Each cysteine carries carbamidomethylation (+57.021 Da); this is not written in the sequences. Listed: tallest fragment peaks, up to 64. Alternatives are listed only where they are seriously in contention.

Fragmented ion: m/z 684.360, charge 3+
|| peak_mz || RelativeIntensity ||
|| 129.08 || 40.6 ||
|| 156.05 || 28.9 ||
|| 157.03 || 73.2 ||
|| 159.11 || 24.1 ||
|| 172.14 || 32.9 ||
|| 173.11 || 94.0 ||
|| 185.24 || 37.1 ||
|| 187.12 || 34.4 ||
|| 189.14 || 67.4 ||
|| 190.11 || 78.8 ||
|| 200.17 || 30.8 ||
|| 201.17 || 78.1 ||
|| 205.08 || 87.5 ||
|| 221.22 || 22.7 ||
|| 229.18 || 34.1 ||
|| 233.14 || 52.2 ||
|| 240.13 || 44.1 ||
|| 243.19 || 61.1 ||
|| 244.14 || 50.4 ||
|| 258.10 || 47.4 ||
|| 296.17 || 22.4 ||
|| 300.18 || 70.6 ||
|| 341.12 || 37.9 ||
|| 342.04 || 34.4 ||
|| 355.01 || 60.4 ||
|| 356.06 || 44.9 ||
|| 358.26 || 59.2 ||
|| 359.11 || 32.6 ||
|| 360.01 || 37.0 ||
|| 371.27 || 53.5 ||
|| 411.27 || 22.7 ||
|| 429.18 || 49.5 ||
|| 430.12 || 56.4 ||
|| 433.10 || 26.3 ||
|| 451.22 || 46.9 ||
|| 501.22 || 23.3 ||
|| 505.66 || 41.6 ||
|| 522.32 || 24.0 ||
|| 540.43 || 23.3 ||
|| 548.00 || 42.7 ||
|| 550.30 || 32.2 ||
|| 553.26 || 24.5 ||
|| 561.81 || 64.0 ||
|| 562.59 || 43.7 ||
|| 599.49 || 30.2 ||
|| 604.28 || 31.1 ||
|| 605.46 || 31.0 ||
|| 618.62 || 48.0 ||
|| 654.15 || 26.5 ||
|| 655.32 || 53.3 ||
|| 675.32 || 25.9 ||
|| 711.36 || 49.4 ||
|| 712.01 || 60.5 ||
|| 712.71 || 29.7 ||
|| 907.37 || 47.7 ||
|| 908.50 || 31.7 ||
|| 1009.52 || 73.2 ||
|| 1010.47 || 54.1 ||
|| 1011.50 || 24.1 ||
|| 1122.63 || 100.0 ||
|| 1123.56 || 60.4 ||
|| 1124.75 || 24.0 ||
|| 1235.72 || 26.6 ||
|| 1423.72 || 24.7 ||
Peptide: LSVGIEHSADLLADLEQALG
How sure: probable
Modified residues: none; Theoretical neutral mass: 2050.0582 Da; Explained intensity: 32%; Bond coverage: 9 of 19; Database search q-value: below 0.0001; Protein match: Cystathionine gamma-synthase (metB, I7GDT7); Position in protein: 365-384; Species: Mycolicibacterium smegmatis; Observed mass: 2050.058 Da; Stretches of unproven order: L1-S2, G4-E6, H7-D10, L15-A18, L19-G20
Fragment matches:
* 189.14 = y2
* 201.17 = b2
* 300.18 = b3
* 599.49 = b6
* 1009.52 = b10
* 505.66 = b10(2+)
* 1122.63 = b11
* 561.81 = b11(2+)
* 1235.72 = b12
* 618.62 = b12(2+)
* 654.15 = b13(2+)
* 711.36 = b14(2+)
* 173.11 = a2
* 553.26 = b11-18(2+) or b11-17(2+)
* 1010.47 = b10 M+1
* 1123.56 = b11 M+1

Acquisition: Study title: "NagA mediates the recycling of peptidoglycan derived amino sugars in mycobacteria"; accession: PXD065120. The sample originates from Mycolicibacterium smegmatis. Recorded for this sample: material: whole cells; medium: Middlebrook 7H9; time: mid-exponential phase (OD600 0.8); genotype: wild type. Proteins were subjected to digestion with trypsin. Note that the instrument was Orbitrap Fusion. Fragments were measured at unit resolution, so match them within 0.5 m/z.